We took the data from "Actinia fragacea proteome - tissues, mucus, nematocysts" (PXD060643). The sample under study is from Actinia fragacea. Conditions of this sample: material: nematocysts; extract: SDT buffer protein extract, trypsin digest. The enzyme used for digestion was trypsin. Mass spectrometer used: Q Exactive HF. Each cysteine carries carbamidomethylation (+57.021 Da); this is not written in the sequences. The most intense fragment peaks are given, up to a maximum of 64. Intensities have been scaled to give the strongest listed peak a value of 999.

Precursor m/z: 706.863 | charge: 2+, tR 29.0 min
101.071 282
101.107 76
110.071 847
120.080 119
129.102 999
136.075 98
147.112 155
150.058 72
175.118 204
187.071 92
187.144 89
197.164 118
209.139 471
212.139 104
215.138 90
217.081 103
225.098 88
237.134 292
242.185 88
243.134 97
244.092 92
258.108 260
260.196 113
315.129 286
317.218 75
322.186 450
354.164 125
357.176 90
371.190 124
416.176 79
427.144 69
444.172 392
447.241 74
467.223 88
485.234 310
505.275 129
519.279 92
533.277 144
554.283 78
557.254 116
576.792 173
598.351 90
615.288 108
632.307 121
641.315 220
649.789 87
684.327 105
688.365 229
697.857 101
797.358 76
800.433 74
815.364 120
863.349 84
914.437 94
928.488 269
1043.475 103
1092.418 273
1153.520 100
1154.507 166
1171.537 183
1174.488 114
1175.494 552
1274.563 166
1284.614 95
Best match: KIQEVMAQHSEL
Certainty: 0.99
Lower-ranked matches: none
Mods: none
Explained intensity: 37%
Cleavages seen: 11 of 11
Protein match: Mesencephalic astrocyte-derived neurotrophic factor homolog (LOC116307158, A0A6P8J5G5)
Residues: 161-172
Precursor neutral mass: 1411.711 Da
Order taken from the database: none
Assignments: 101.07 is immonium Q, 101.11 is a1, 110.07 is immonium H, 242.19 is b2, 243.13 is y2-H2O, 357.18 is QEV internal, 371.19 is IQE internal, 467.22 is y4-H2O, 485.23 is y4, 533.28 is b9^2, 576.79 is b10^2, 598.35 is b5, 632.31 is b11-H2O^2, 641.32 is b11^2, 684.33 is y6, 697.86 is prec-H2O^2, 797.36 is y7-H2O, 800.43 is b7, 815.36 is y7, 914.44 is y8, 928.49 is b8, 1043.48 is y9, 1153.52 is y10-H2O, 1154.51 is y10-NH3, 1171.54 is y10, 1284.61 is y11